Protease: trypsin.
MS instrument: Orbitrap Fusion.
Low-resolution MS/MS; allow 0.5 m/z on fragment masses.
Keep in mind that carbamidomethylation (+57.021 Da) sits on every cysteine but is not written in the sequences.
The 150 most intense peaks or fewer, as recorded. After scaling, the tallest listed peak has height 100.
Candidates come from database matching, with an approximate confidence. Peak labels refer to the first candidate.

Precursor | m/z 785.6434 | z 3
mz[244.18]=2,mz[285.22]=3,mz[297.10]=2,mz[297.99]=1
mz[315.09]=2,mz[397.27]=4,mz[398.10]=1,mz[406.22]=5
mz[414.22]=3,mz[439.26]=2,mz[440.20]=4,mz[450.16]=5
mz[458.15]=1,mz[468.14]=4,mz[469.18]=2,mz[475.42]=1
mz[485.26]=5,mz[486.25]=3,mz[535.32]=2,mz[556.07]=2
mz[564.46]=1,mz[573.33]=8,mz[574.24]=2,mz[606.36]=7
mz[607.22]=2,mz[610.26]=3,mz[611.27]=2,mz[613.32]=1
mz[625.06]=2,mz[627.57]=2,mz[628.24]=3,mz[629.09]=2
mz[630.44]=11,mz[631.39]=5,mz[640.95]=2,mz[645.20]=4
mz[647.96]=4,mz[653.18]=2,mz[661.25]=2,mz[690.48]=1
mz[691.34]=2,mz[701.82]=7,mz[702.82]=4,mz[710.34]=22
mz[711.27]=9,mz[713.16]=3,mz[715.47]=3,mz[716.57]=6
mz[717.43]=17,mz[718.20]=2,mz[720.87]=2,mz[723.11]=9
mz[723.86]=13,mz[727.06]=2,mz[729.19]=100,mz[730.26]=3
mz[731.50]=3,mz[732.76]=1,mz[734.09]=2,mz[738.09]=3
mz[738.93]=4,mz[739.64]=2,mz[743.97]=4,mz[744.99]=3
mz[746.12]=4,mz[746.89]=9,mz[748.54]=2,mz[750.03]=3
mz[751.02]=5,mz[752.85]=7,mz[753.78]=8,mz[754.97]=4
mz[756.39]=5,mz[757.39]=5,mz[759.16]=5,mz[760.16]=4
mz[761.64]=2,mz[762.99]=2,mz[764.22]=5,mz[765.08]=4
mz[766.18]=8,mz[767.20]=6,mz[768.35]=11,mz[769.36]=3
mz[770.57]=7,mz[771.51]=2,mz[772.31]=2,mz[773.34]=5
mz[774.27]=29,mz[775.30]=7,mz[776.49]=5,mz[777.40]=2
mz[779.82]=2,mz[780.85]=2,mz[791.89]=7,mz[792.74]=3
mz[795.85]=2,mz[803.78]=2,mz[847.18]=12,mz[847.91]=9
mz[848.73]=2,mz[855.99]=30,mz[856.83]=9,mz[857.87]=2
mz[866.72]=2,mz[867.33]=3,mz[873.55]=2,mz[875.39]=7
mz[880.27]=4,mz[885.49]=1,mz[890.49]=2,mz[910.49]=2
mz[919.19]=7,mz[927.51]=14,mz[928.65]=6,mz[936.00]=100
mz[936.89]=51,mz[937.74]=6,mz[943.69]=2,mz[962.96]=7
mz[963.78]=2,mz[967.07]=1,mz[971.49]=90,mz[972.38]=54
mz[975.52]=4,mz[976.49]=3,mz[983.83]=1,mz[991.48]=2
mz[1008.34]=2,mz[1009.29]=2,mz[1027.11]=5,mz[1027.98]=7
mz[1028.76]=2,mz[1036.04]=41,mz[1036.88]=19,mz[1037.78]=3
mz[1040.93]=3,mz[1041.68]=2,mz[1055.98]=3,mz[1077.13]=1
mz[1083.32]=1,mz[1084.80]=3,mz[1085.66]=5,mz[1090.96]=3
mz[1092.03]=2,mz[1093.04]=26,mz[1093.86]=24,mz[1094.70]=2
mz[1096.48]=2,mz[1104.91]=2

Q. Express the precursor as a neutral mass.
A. 2353.908 Da, found by subtracting 1.00728 from the m/z and multiplying the difference by 3.

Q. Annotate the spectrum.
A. 406.22 y3 +CAR, 535.32 y4 +E, 606.36 y5 +A, 880.27 y7 +NC, 1008.34 y8 +Q, 630.44 y10++ +NH, 710.34 y11++ +C, 855.99 y13++ +QY, 936.00 y14++ +C, 971.49 y15++ +A, 1036.04 y16++ +E, 1093.04 y17++ +N, 285.22 b3 +GLN, 414.22 b4 +E, 485.26 b5 +A, 645.20 b6 +C, 773.34 b7 +Q, 723.11 y17-H2O+++, 729.19 y17+++ or b12-H2O++, 847.18 y13-H2O++ or y13-NH3++, 607.22 y5 13C

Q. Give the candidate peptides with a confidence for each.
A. GLNEACQYCNHQNCAECAR - confident